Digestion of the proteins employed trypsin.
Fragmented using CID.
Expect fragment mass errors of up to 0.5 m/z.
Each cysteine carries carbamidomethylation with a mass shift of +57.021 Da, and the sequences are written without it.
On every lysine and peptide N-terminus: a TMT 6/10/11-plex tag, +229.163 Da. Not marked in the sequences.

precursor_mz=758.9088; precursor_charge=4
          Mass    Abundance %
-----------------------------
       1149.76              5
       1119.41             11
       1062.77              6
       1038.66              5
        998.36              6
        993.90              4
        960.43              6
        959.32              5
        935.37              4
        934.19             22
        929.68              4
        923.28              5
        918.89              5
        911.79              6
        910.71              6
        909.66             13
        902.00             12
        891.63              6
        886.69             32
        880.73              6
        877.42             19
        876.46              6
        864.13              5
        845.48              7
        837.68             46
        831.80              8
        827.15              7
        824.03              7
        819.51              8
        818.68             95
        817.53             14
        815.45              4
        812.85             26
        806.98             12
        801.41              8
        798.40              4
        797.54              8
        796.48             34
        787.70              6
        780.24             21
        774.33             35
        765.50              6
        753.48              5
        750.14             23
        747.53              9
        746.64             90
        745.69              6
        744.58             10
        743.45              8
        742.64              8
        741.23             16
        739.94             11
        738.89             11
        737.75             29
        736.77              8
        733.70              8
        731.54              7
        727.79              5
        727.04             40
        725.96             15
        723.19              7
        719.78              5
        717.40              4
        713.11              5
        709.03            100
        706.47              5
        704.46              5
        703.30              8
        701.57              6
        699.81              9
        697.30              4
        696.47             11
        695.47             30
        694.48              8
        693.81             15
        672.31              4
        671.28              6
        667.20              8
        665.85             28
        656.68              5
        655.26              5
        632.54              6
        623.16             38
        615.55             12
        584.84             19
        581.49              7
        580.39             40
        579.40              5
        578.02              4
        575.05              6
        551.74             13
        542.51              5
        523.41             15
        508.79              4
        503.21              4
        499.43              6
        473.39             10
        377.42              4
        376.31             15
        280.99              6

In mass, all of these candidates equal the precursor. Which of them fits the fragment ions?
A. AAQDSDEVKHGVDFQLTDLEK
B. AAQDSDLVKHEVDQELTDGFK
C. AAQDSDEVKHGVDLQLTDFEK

It is B, AAQDSDLVKHEVDQELTDGFK.

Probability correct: 99%
Fragment matches: y1 376.31 | y1+i 377.42 | y2 523.41 | b11³⁺ 551.74 | y3 580.39 | y3+i 581.49 | b12³⁺ 584.84 | b13³⁺ 623.16 | b14³⁺ 665.85 | y4 695.47 | y4+i 696.47 | b15³⁺ 709.03 | b16³⁺ or y11-H2O²⁺ 746.64 | b17³⁺ 780.24 | y5 796.48 | y5+i 797.54 | y17³⁺ 806.98 | b6 817.53 | b18³⁺ or b11-NH3²⁺ 818.68 | y12²⁺ 824.03 | b19³⁺ 837.68 | b20³⁺ 886.69 | y6 909.66 | y6+i 910.71 | b13²⁺ 934.19 | y7 1038.66 | b16²⁺ 1119.41